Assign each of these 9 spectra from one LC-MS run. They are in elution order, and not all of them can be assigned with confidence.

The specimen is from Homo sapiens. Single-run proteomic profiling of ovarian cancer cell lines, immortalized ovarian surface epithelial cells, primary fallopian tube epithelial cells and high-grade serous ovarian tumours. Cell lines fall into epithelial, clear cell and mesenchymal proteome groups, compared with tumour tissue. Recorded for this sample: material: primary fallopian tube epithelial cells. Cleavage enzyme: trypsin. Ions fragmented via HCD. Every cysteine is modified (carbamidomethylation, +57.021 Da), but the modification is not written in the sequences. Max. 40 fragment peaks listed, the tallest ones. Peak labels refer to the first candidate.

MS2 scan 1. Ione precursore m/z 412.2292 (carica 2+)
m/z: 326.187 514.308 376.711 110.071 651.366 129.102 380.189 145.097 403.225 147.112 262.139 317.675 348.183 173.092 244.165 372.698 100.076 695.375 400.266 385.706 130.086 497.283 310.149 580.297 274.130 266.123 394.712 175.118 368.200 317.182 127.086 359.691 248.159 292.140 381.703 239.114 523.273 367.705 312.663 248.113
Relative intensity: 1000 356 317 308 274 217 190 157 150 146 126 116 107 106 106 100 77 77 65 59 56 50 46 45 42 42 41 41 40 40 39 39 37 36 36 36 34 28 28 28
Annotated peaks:
* 147.112 = y1
* 244.165 = y2
* 400.266 = y3
* 514.308 = y4
* 651.366 = y5
* 326.187 = y5++
* 376.711 = y6++
* 173.092 = b2
* 310.149 = b3
* 580.297 = b5
* 129.102 = y1-H2O
* 130.086 = y1-NH3
* 497.283 = y4-NH3
* 317.675 = y5-NH3++
* 367.705 = y6-H2O++
* 368.200 = y6-NH3++
* 292.140 = b3-H2O
* 145.097 = a2
* 403.225 = precursor-H2O++
* 239.114 = int. TH
* 110.071 = immonium H
Plausible peptides:
* ATHNRPK (prob. 0.99)
Mass error: -2.7 ppm
Stretches of unproven order: none

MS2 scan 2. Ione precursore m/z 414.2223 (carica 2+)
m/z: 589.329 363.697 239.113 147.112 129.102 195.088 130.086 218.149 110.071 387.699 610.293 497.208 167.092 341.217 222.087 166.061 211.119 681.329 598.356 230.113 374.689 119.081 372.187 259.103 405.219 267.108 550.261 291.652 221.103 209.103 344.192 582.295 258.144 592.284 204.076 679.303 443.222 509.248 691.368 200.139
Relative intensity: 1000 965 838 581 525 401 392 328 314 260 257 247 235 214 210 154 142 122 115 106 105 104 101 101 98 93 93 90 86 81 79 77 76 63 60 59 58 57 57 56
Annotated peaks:
* 147.112 = y1
* 218.149 = y2
* 589.329 = y6
* 363.697 = y7++
* 239.113 = b2
* 497.208 = b5
* 610.293 = b6
* 681.329 = b7
* 129.102 = y1-H2O
* 130.086 = y1-NH3
* 200.139 = y2-H2O
* 258.144 = y5-NH3++
* 221.103 = b2-H2O
* 592.284 = b6-H2O
* 211.119 = a2
* 582.295 = a6
* 405.219 = precursor-H2O++
* 167.092 = int. HG-CO
* 195.088 = int. HG
* 259.103 = int. GSN
* 372.187 = int. GSNI
* 110.071 = immonium H
Plausible peptides:
* THGSNIAK (prob. 0.99)
Mass error: +0.4 ppm
Stretches of unproven order: G3-N5

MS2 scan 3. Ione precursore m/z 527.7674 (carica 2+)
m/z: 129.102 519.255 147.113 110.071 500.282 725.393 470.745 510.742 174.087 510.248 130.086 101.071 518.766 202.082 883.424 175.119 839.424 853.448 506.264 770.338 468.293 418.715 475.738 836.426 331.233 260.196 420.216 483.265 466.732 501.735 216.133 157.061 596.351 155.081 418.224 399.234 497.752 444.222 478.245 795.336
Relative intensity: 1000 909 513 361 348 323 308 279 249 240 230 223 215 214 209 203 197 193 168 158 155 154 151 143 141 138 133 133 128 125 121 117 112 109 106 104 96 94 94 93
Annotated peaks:
* 147.113 = y1
* 260.196 = y2
* 331.233 = y3
* 468.293 = y4
* 596.351 = y5
* 725.393 = y6
* 853.448 = y7
* 470.745 = y8++
* 202.082 = b2
* 795.336 = b7
* 129.102 = y1-H2O
* 130.086 = y1-NH3
* 836.426 = y7-NH3
* 418.224 = y7-H2O++
* 418.715 = y7-NH3++
* 174.087 = a2
* 518.766 = precursor-H2O++
* 519.255 = precursor-NH3++
* 101.071 = immonium Q
* 110.071 = immonium H
Plausible peptides:
* NSQEQHALK (prob. 0.99)
Mass error: -0.1 ppm
Stretches of unproven order: none

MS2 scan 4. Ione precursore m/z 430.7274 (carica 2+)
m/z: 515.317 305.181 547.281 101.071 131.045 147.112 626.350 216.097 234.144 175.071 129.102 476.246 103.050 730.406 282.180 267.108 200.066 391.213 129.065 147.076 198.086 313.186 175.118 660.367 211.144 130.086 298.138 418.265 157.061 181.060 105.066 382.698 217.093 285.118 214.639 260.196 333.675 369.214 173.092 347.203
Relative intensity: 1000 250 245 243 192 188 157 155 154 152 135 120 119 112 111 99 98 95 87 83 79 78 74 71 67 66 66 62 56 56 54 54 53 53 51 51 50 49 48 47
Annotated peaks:
* 147.112 = y1
* 234.144 = y2
* 305.181 = y3
* 418.265 = y4
* 515.317 = y5
* 730.406 = y7
* 131.045 = b1
* 129.102 = y1-H2O
* 130.086 = y1-NH3
* 626.350 = y6-NH3
* 313.186 = y6-H2O++
* 200.066 = b2-H2O
* 103.050 = a1
* 198.086 = int. SQ-H2O
* 211.144 = int. PL
* 216.097 = int. SQ
* 282.180 = int. PLA
* 369.214 = int. PLAS
* 101.071 = immonium Q
Plausible peptides:
* [Carbamyl]-SSQPLASK (prob. 0.99)
Mass error: +0.3 ppm
Stretches of unproven order: S2-Q3

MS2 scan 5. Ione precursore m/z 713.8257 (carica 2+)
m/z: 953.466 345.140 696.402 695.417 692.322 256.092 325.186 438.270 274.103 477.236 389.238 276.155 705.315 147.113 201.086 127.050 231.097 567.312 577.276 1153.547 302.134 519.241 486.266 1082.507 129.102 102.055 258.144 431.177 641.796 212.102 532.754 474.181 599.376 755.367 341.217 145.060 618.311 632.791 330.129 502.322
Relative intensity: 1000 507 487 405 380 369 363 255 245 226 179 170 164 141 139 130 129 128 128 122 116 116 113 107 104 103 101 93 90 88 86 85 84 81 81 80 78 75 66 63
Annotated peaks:
* 147.113 = y1
* 276.155 = y2
* 519.241 = y4
* 618.311 = y5
* 755.367 = y6
* 953.466 = y8
* 477.236 = y8++
* 1082.507 = y9
* 1153.547 = y10
* 577.276 = y10++
* 641.796 = y11++
* 145.060 = b1
* 274.103 = b2
* 345.140 = b3
* 474.181 = b4
* 129.102 = y1-H2O
* 258.144 = y2-H2O
* 532.754 = y9-H2O++
* 632.791 = y11-H2O++
* 256.092 = b2-H2O
* 705.315 = precursor-NH3++
* 201.086 = int. EA
* 330.129 = int. EAE
* 102.055 = immonium E
Plausible peptides:
* [Carbamyl]-TEAEPTHVNEEK (prob. 0.99)
Mass error: -0.2 ppm
Stretches of unproven order: P5-T6, N9-E10

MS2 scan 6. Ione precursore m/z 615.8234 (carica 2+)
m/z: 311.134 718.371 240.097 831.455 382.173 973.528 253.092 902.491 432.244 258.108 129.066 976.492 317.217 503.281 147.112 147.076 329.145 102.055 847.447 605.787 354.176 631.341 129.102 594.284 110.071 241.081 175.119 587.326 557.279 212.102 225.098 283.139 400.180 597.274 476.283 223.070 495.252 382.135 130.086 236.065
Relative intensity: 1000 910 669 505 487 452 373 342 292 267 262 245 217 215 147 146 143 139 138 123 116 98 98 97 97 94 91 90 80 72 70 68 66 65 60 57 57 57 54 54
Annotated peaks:
* 147.112 = y1
* 317.217 = y3
* 432.244 = y4
* 503.281 = y5
* 631.341 = y6
* 718.371 = y7
* 831.455 = y8
* 902.491 = y9
* 973.528 = y10
* 258.108 = b2
* 329.145 = b3
* 400.180 = b4
* 129.102 = y1-H2O
* 130.086 = y1-NH3
* 240.097 = b2-H2O
* 241.081 = b2-NH3
* 311.134 = b3-H2O
* 382.173 = b4-H2O
* 495.252 = b5-H2O
* 102.055 = a1
Plausible peptides:
* EQAALSQAN[Deamidated]GIK (prob. 0.99)
Mass error: +5.7 ppm
Stretches of unproven order: E1-Q2, G10-I11

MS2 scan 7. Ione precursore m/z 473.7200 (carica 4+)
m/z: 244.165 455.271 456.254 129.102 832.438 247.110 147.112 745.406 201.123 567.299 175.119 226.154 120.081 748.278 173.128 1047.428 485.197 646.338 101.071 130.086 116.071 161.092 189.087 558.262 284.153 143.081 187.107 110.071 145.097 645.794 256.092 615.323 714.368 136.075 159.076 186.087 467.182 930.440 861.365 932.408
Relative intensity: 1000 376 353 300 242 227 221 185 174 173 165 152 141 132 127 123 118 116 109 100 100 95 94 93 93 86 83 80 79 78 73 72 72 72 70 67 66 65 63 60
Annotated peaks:
* 147.112 = y1
* 244.165 = y2
* 456.254 = y4
* 645.794 = y11++
* 129.102 = y1-H2O
* 130.086 = y1-NH3
* 226.154 = y2-H2O
* 256.092 = b3-H2O
* 485.197 = b6-H2O
* 110.071 = immonium H
Plausible peptides:
* DGTATGVDAICTHHPDPK (prob. 0.60)

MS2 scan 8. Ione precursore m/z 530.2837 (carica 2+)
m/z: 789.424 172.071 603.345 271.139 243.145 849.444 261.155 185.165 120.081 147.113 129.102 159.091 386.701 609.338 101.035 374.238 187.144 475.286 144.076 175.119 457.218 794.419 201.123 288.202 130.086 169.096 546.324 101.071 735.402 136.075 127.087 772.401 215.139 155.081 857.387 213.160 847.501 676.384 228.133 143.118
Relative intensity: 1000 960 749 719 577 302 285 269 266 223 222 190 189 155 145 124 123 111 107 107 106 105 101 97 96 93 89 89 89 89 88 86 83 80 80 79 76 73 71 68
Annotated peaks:
* 147.113 = y1
* 261.155 = y2
* 374.238 = y3
* 475.286 = y4
* 546.324 = y5
* 603.345 = y6
* 789.424 = y7
* 101.035 = b1
* 172.071 = b2
* 271.139 = b3
* 457.218 = b4
* 129.102 = y1-H2O
* 130.086 = y1-NH3
* 772.401 = y7-NH3
* 386.701 = y7-NH3++
* 144.076 = a2
* 243.145 = a3
* 187.144 = int. TL-CO
* 215.139 = int. TL
* 228.133 = int. LN
* 159.091 = immonium W
Plausible peptides:
* [Carbamyl]-GAVWGATLNK (prob. 0.99)
Mass error: +1.8 ppm
Stretches of unproven order: none

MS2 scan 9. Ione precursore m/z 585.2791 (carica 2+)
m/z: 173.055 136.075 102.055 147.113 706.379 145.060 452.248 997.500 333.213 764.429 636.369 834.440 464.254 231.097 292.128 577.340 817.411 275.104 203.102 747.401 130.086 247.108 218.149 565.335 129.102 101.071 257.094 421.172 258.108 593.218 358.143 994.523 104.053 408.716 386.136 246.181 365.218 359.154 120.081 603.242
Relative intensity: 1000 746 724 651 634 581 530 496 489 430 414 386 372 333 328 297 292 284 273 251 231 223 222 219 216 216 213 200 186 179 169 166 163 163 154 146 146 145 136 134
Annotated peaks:
* 147.113 = y1
* 246.181 = y2
* 333.213 = y3
* 464.254 = y4
* 577.340 = y5
* 706.379 = y6
* 834.440 = y7
* 997.500 = y8
* 173.055 = b1
* 593.218 = b4
* 129.102 = y1-H2O
* 130.086 = y1-NH3
* 817.411 = y7-NH3
* 408.716 = y7-H2O++
* 145.060 = a1
* 258.108 = int. QE
* 292.128 = int. YQ
* 421.172 = int. YQE
* 101.071 = immonium Q
* 102.055 = immonium E
* 104.053 = immonium M
* 136.075 = immonium Y
Plausible peptides:
* [Carbamyl]-EYQELMSVK (prob. 0.99)
Mass error: +0.2 ppm
Stretches of unproven order: none